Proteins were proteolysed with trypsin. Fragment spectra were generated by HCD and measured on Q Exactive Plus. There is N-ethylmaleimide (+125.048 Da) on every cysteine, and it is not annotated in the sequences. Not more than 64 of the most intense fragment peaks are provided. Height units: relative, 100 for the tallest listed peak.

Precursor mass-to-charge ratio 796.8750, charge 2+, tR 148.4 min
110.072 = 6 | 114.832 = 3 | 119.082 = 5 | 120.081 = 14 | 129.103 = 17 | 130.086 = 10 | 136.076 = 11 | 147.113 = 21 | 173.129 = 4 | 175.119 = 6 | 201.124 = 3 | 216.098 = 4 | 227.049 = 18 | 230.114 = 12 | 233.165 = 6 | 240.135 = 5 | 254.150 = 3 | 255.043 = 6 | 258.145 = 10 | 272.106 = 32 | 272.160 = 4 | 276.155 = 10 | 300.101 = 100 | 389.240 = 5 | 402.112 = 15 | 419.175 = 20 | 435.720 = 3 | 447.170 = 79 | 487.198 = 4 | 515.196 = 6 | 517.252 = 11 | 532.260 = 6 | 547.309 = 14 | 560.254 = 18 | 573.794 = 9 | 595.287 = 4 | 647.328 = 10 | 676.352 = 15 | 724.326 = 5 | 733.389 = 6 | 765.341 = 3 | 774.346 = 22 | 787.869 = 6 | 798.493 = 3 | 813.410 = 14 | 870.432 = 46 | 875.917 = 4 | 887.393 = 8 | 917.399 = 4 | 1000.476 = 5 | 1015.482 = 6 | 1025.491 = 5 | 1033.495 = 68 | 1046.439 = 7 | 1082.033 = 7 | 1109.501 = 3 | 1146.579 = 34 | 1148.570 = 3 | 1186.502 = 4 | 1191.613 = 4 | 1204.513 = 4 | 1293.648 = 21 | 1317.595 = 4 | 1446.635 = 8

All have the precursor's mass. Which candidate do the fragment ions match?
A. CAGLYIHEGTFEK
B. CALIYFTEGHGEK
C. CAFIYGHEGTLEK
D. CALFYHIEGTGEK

Option C: CAFIYGHEGTLEK.

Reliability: 99%
Assignments:
mz,ion
300.10,b2+
447.17,b3+
1033.50,y9+
870.43,y8+
1146.58,y10+
272.11,a2+
147.11,y1+
1293.65,y11+
419.18,a3+
560.25,b4+
129.10,y1-H2O+
676.35,y6+
547.31,y5+
813.41,y7+
120.08,imm(F)
517.25,y9++
136.08,imm(Y)
130.09,y1-NH3+
276.16,y2+
647.33,y11++
258.15,y2-H2O+
573.79,y10++
1446.64,b12+
1046.44,b8+
1015.48,y9-H2O+
787.87,precursor-H2O++
532.26,a4+
110.07,imm(H)
389.24,y3+
272.16,internal GTL
917.40,b7+
1186.50,b10-H2O+
1204.51,b10+
1317.60,b11+
435.72,y8++
254.15,internal GTL-H2O